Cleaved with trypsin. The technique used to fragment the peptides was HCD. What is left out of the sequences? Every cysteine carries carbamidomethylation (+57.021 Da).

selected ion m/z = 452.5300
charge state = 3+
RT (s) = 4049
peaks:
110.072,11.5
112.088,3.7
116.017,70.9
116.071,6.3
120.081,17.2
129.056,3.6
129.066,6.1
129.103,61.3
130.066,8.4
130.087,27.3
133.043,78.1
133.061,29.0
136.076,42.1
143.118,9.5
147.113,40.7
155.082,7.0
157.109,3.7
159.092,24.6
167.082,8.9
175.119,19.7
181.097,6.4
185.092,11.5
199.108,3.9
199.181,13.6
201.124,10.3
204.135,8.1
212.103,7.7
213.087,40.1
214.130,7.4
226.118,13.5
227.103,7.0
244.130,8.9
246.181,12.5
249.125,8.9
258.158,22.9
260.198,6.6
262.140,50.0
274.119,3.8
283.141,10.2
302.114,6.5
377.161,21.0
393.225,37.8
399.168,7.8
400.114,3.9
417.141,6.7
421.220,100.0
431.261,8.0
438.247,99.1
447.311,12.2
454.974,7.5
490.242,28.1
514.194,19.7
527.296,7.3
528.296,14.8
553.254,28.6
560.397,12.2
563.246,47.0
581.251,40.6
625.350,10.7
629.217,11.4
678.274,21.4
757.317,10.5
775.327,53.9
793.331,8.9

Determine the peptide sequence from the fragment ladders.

The precursor has m/z 452.5300 and charge 3+, which gives a neutral mass of 1354.568 Da.

Reading the y ions from the C-terminus, with water plus a proton (19.018) as the start:
y1 147.113: +128.095 = K
y2 262.140: +115.027 = D
y4 563.246: +301.106 = a gap consistent with D + W
y5 678.274: +115.028 = D
y6 775.327: +97.053 = P
From the last y ion to the whole peptide (MH+): 580.25 = a gap (residues unknown)

From the N-terminus, the b series, with one proton (1.007) as its origin:
b2 258.158: +257.151 = a gap consistent with E + K, or R + T
b3 421.220: +163.062 = Y
b4 581.251: +160.031 = C(+57.02)
b6 793.331: +212.080 = a gap consistent with D + P

The steps fix <gap 257.151>YCPD<gap 301.106>DK, where a mass stands for residues that they leave open.

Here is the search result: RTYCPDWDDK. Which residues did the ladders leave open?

Gap 257.151 -> RT (257.149)
Gap 301.106 -> WD (301.106)
The peptide's calculated mass is 1354.561 Da.

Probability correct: 99%
Peaks accounted for: immonium R-17 112.09 | y1-18 129.10 | y1-17 130.09 | immonium C(cam) 133.04 | immonium Y 136.08 | y1 147.11 | immonium W 159.09 | int PD-28 185.09 | int PD 213.09 | y2-18 244.13 | b2 258.16 | y2 262.14 | int DW-28 274.12 | int DW 302.11 | a3 393.23 | int PDW 399.17 | int DWD 417.14 | b3 421.22 | int PDWD 514.19 | a4 553.25 | y4 563.25 | b4 581.25 | int PDWDD 629.22 | y5 678.27 | y6-18 757.32 | y6 775.33 | b6 793.33